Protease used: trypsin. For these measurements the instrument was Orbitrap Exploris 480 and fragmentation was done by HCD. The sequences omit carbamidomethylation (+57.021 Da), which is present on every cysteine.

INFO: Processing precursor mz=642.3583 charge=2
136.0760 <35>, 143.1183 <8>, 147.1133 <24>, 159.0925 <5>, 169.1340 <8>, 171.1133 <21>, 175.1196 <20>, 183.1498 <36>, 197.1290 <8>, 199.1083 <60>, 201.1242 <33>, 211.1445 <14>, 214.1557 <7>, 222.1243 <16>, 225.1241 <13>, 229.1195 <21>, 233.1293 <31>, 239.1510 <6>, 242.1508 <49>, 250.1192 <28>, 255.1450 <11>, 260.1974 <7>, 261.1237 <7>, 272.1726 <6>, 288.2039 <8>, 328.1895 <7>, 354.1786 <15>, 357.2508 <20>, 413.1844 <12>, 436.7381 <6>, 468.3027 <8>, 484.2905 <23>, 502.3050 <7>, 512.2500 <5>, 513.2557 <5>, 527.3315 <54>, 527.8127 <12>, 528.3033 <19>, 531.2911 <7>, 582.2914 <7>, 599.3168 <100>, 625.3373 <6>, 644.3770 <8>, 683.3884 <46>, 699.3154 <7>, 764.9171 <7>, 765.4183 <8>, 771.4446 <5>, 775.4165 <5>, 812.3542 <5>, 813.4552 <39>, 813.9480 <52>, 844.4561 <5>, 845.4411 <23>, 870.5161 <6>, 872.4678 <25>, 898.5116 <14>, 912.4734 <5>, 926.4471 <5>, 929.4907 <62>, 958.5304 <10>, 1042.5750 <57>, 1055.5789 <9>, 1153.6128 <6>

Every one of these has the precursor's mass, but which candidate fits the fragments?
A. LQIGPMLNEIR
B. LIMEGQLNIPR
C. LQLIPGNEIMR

The peptide is LQIGPMLNEIR (A). How many b and y ions does each candidate match? 10 for A, 2 for B and 4 for C.

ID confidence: 90%
Assignments:
m/z 175.1196: y1+
m/z 288.2039: y2+
m/z 531.2911: y4+
m/z 644.3770: y5+
m/z 775.4165: y6+
m/z 872.4678: y7+
m/z 436.7381: y7++
m/z 929.4907: y8+
m/z 1042.5750: y9+
m/z 242.1508: b2+
m/z 1153.6128: y10-NH3+
m/z 225.1241: b2-NH3+
m/z 214.1557: a2+